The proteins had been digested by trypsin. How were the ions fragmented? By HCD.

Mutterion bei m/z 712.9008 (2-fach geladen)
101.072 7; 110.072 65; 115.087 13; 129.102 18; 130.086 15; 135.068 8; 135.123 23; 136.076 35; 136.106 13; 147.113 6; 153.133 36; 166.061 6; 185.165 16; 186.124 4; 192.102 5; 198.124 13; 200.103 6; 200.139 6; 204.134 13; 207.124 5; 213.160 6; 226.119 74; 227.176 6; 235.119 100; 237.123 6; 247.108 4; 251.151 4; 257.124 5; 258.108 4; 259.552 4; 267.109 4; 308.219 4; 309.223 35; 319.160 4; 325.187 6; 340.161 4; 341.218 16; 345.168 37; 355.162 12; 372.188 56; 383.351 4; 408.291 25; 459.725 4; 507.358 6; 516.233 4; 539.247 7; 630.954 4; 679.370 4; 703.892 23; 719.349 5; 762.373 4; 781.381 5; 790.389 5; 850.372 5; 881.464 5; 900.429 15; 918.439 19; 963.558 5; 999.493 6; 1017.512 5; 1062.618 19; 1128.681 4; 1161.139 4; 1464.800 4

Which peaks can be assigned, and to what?
153.133,y1
309.223,y3
408.291,y4
507.358,y5
963.558,y9
1062.618,y10
235.119,b2
719.349,b6
790.389,b7
918.439,b8
459.725,b8²⁺
1017.512,b9
135.123,y1-H2O
136.106,y1-NH3
345.168,b3-H2O
900.429,b8-H2O
999.493,b9-H2O
207.124,a2
703.892,precursor-H2O²⁺
198.124,int. PQ-CO
200.103,int. AQ
226.119,int. PQ
258.108,int. QE
325.187,int. PQV
101.072,imm Q
110.072,imm H

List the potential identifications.
#1 HPQVQEAQVVGVK(+6.02) (almost certain, 99%)

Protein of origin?
Medium-chain acyl-CoA ligase ACSF2, mitochondrial (Acsf2, Q8VCW8), residues 532 to 544.

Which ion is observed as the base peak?
m/z: 235.119 | Ion: b2 | Description: the first 2 residues (HP), charge 1+

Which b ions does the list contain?
b2, b6, b7, b8 and b9.